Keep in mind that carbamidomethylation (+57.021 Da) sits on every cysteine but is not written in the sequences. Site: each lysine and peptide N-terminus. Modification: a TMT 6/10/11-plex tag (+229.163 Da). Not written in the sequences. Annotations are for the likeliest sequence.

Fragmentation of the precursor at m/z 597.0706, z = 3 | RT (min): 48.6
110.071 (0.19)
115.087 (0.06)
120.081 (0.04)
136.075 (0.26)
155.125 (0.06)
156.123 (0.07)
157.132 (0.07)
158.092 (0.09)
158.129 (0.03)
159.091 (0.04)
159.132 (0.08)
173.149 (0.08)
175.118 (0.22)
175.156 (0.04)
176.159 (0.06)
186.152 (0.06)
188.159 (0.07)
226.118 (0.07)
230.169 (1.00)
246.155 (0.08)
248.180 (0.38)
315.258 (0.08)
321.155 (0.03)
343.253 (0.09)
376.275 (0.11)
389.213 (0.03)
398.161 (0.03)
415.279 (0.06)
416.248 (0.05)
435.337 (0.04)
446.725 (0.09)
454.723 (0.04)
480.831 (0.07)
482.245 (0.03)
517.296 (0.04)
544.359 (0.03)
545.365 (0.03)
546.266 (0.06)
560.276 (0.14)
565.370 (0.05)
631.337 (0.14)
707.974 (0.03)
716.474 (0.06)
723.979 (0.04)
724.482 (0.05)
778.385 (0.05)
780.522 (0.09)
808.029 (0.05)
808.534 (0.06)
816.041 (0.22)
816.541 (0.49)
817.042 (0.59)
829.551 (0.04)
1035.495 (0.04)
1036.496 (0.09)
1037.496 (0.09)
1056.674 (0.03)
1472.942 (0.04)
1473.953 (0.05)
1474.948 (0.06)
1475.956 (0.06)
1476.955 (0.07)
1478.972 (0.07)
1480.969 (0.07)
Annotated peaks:
376.275,y1 +K
480.831,y4++ +LNK
723.979,y6++ +KE
343.253,b1 +I
829.551,b3 +KE
415.279,b3++
1056.674,b5 +LN
315.258,a1
230.169,intact tag
724.482,y6++ M+1
Candidates:
1. IKELNKK, 90%
Modifications: only the fixed ones
Theoretical neutral mass: 1788.2008 Da
Error: -6.1 ppm
Share of listed intensity explained: 23%
Precursor neutral mass: 1788.190 Da
Order not fixed by the main ion series: K2-E3, L4-N5

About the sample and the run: Organism(s): Mus musculus. Proteolytic enzyme: trypsin. Measured on Q Exactive Plus (HCD).